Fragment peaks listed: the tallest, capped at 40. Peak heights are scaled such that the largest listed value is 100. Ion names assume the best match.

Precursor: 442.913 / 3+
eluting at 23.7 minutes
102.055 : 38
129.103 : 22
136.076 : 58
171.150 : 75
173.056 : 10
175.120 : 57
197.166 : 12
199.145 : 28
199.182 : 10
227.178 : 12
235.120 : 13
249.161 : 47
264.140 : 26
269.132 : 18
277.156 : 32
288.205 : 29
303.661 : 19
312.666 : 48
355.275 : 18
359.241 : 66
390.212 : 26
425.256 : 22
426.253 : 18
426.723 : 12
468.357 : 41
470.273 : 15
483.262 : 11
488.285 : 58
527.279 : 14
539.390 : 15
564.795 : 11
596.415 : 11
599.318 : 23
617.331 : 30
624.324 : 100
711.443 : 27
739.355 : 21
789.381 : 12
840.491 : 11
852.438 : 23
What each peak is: y6 624.324, a2 171.150, imm(Y) 136.076, y1 175.120, y6++ 312.666, int YL-CO 249.161, int YL 277.156, b2 199.145, y4 390.212, y5++ 264.140, y8 852.438, y7 739.355, y6-H2O++ 303.661, int PH 235.120, int LL 227.178, y8++ 426.723, y10++ 564.795, y9++ 483.262, int LL-CO 199.182
Interpretation: VVYLLDPHGASR (prob. 99%)
Modified residues: none
Formula: C60H95N17O17
Calculated monoisotopic mass: 1325.7092 Da
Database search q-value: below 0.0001
Source protein: Electron transfer flavoprotein-ubiquinone oxidoreductase (C3Y92_01770, A0A4P6HHS5)
Order not fixed by the main ion series: G9-S11
Looks chimeric with: KLLLAGDEEALR (3+), giving y2 288.205, b3 355.275, y3 359.241, b4 468.357, y4 488.285, b6 596.415, y5 617.331, b7 711.443, y7 789.381, b8 840.491

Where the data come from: Experimental condition: material: cells; genotype: wild type; treatment: electron donor: methanol; dose: 20 mM; medium: sulfate basal medium with cobalt and vitamin B12; time: mid-exponential phase. Peptides were generated by digestion with trypsin. Fragmentation by HCD; spectra measured on Orbitrap Exploris 480.